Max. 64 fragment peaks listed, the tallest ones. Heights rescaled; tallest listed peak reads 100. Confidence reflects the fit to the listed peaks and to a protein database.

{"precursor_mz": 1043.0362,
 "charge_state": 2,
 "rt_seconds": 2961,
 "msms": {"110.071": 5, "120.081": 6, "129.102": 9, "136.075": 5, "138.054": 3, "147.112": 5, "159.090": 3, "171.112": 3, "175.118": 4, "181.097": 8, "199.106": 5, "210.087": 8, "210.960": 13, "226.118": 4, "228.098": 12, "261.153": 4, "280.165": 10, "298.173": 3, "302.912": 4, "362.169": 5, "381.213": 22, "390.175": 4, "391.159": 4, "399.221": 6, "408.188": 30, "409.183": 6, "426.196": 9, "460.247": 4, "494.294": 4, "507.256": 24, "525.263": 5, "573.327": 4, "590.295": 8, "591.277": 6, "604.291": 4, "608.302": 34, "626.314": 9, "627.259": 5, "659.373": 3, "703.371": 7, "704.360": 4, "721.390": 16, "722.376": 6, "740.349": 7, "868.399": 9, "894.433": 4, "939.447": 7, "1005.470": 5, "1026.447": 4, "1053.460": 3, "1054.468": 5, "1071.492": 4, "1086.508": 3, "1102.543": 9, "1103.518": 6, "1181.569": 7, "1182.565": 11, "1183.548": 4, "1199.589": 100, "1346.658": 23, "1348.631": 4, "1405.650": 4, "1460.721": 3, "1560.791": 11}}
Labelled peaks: 147.112 is y1, 261.153 is y2, 460.247 is y4, 573.327 is y5, 1005.470 is y9, 1102.543 is y10, 1199.589 is y11, 1346.658 is y12, 1560.791 is y14, 228.098 is b2, 426.196 is b4, 525.263 is b5, 626.314 is b6, 129.102 is y1-H2O, 1181.569 is y11-H2O, 1182.565 is y11-NH3, 210.087 is b2-H2O, 408.188 is b4-H2O, 507.256 is b5-H2O, 608.302 is b6-H2O, 721.390 is b7-H2O, 722.376 is b7-NH3, 171.112 is internal PT-CO, 181.097 is internal PT-H2O, 199.106 is internal PT, 280.165 is internal PTV-H2O, 298.173 is internal PTV, 399.221 is internal PTVT, 627.259 is internal PPSSEE, 659.373 is internal PTVTLF, 120.081 is imm. F
Interpretation: [Acetyl]-ANPTVTLFPPSSEELQANK (highly likely)
Formula: C92H145N23O32 | Precursor mass error: +7.3 ppm | Share of listed intensity explained: 68% | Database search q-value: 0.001 | Precursor neutral mass: 2084.058 Da | Residues whose order the peaks leave open: A1-N2, P3-T4, S11-E14, Q16-A17

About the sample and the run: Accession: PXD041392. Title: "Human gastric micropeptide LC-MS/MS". Material from Homo sapiens was analysed. Recorded for this sample: extract: 3-10 kDa ultrafiltration fraction. Digestion protease: trypsin. The instrument in this experiment was Orbitrap Fusion Lumos; ions were fragmented by HCD.